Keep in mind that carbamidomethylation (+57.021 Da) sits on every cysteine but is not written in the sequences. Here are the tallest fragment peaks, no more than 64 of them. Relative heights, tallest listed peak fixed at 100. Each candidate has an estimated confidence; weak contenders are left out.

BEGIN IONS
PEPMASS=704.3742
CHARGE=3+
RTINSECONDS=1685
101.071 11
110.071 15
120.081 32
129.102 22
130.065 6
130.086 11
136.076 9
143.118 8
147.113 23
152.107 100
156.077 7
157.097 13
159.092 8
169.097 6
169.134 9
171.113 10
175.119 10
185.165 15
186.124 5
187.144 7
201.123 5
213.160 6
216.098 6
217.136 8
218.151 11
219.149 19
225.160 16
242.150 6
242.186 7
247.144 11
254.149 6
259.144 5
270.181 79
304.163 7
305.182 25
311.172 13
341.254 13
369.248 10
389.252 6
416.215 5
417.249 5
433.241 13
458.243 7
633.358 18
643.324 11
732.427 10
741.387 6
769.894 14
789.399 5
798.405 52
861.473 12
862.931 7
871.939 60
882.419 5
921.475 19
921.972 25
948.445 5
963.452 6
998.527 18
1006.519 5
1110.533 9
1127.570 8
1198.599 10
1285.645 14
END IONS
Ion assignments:
147.113 y1
218.151 y2
305.182 y3
433.241 y4
633.358 y6
732.427 y7
861.473 y8
998.527 y9
1127.570 y10
1198.599 y11
1285.645 y12
643.324 y12^2
741.387 y13^2
769.894 y14^2
798.405 y15^2
871.939 y16^2
921.475 y17^2
1006.519 y19^2
157.097 b2
270.181 b3
369.248 b4
130.086 y1-NH3
201.123 y2-NH3
416.215 y4-NH3
789.399 y15-H2O^2
862.931 y16-H2O^2
129.102 a2
242.186 a3
341.254 a4
143.118 internal GI-CO
171.113 internal GI
185.165 internal IV-CO
213.160 internal IV
216.098 internal QS
219.149 internal VF-CO
242.150 internal LQ
247.144 internal VF
254.149 internal GK[Crotonyl]
304.163 internal VFG
311.172 internal GGK[Crotonyl]
417.249 internal GIVF
458.243 internal FGGK[Crotonyl]
101.071 Imm-Q
110.071 Imm-H
120.081 Imm-F
921.972 y17^2 13C
First choice: VGIVFGGK[Crotonyl]SAEHEVSLQSAK
Chance of being right: 99%
Chemical formula: C94H151N25O30 | Protein: D-alanine--D-alanine ligase A (ddlA, P0A6J9) | Position in protein: 6-25 | Organism: Escherichia coli | Measured neutral mass: 2110.101 Da

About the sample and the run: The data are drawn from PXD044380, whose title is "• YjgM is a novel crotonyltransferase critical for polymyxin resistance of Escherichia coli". The sample under study is from Escherichia coli. Experimental condition: material: whole-cell protein; genotype: wild type; extract: crotonyl-lysine peptide enrichment. Enzyme used for proteolysis: trypsin. Run on Q Exactive, fragmented with HCD.